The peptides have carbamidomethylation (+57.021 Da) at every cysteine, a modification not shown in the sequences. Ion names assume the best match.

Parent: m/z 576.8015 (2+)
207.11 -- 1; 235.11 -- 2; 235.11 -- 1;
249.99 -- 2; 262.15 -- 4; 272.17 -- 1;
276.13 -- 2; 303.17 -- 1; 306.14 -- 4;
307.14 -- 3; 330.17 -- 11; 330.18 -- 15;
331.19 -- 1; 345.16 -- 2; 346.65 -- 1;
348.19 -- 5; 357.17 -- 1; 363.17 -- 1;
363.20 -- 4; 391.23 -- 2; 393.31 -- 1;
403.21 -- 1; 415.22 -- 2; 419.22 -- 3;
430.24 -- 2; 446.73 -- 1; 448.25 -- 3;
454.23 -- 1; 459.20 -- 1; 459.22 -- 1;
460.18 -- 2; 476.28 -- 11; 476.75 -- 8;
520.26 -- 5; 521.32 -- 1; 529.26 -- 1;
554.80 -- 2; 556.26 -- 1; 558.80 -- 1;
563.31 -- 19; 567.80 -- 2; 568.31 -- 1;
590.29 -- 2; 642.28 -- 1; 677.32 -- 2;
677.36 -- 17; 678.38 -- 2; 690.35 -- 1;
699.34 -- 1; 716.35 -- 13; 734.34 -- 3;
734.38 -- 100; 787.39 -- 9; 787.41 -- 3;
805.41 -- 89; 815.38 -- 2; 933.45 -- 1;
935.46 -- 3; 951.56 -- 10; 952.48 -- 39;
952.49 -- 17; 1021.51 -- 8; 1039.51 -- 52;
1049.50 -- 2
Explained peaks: y2+ +SR at 262.15; y3+ +T at 363.20; y4+ +L at 476.28; y5+ +S at 563.31; y6+ +N at 677.36; y7+ +G at 734.38; y8+ +A at 805.41; y8++ at 403.21; y9+ +F at 952.49; y9++ at 476.75; y10+ +S at 1039.51; y10++ at 520.26; b3+ +ISF at 348.19; b4+ +A at 419.22; b6+ +GN at 590.29; b7+ +S at 677.32; y8-H2O+ at 787.41; y9-NH3+ at 935.46; y10-H2O+ at 1021.51; b3-H2O+ at 330.18; a4+ at 391.23; prec-H2O++ at 567.80; int SF at 235.11; int FAG at 276.13; int SFA at 306.14
Proposed peptide: ISFAGNSLTSR, 99%
PTMs: none
Monoisotopic mass: 1151.5935 Da
Explained intensity: 74%
Cleavages seen: 9 of 10
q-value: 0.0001
Organism: Caulobacter vibrioides
Observed mass: 1151.588 Da

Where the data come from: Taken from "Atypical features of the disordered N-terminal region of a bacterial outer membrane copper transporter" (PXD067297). Sample origin: Caulobacter vibrioides NA1000. Conditions of this sample: strain: NA1000; medium: PYE. Protein digestion was performed with trypsin. The data come from timsTOF Pro.